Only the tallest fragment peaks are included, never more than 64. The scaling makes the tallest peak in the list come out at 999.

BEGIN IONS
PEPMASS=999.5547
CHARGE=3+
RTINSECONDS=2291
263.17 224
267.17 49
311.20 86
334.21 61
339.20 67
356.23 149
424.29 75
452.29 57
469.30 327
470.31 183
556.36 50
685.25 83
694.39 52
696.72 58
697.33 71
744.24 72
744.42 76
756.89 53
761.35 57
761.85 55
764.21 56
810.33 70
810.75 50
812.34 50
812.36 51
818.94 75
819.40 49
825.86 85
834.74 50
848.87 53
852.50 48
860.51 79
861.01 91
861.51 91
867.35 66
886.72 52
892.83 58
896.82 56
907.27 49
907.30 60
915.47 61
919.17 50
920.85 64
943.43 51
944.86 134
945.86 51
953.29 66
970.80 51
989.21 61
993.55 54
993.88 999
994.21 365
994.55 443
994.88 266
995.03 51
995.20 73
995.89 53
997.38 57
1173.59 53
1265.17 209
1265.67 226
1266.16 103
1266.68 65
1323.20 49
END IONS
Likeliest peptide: QNIIPASTGAAKAVGKVIPELNGKLTGMAF [possible]
Ions assigned: 339.20 (b3-NH3) | 356.23 (b3) | 452.29 (b4-NH3) | 469.30 (b4) | 860.51 (b18^2) | 944.86 (b29^3) | 993.88 (parent-H2O^3) | 1265.17 (y26^2)

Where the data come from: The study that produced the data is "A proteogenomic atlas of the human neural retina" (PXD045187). Sample source (organism): Homo sapiens. Sample conditions: material: neural retina; clinical group: healthy (no visual impairment). For digestion, chymotrypsin was used. Instrument for these spectra: timsTOF Pro 2. Fragment tolerance: 0.5 m/z.